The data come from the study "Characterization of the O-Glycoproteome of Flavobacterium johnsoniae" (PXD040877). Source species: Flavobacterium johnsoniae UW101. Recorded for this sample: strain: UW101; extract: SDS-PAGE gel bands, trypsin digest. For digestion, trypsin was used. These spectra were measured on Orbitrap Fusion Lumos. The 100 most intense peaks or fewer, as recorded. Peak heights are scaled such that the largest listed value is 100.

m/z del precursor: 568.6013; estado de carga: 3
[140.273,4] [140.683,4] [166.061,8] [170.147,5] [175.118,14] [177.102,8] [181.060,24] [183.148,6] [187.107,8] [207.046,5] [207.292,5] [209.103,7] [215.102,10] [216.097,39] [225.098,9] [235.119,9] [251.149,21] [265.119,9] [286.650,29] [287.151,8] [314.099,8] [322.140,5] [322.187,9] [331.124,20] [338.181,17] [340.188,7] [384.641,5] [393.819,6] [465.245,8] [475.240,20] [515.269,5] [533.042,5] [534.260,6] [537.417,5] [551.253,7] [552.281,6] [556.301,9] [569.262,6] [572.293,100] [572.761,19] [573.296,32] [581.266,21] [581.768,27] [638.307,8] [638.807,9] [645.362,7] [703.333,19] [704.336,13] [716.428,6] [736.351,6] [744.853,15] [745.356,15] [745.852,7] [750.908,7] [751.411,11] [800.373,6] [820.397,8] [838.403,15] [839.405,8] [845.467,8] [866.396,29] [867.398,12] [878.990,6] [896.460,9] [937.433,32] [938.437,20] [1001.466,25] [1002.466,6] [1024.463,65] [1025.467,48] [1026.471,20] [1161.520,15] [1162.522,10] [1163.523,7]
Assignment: SQDVLHSAYMPH(ox)FR
Reliability: fair
Also possible: SQDVLHSAYM(ox)PHFR [speculative]
Same sequence; the site is what is uncertain.
Measured neutral mass: 1702.782 Da
Peaks accounted for under the best match:
* 175.118 = y1
* 187.107 = internal-DV-CO
* 215.102 = internal-DV
* 216.097 = b2
* 225.098 = internal-HS
* 251.149 = internal-LH
* 286.650 = y4 2+
* 287.151 = y4 2+ M+1
* 314.099 = b3-NH3
* 322.140 = internal-SAY
* 322.187 = y2
* 331.124 = b3
* 338.181 = internal-LHS
* 465.245 = internal-DVLH
* 475.240 = y3
* 572.293 = y4
* 573.296 = y4 M+1
* 581.266 = y9 2+
* 581.768 = y9 2+ M+1
* 703.333 = y5
* 704.336 = y5 M+1
* 744.853 = y12 2+
* 745.356 = y12 2+ M+1
* 745.852 = y12 2+ M+2
* 800.373 = y13-NH3 2+
* 820.397 = b8-H2O
* 838.403 = b8
* 839.405 = b8 M+1
* 866.396 = y6
* 867.398 = y6 M+1
* 937.433 = y7
* 938.437 = y7 M+1
* 1001.466 = b9
* 1002.466 = b9 M+1
* 1024.463 = y8
* 1025.467 = y8 M+1
* 1026.471 = y8 M+2
* 1161.520 = y9
* 1162.522 = y9 M+1
* 1163.523 = y9 M+2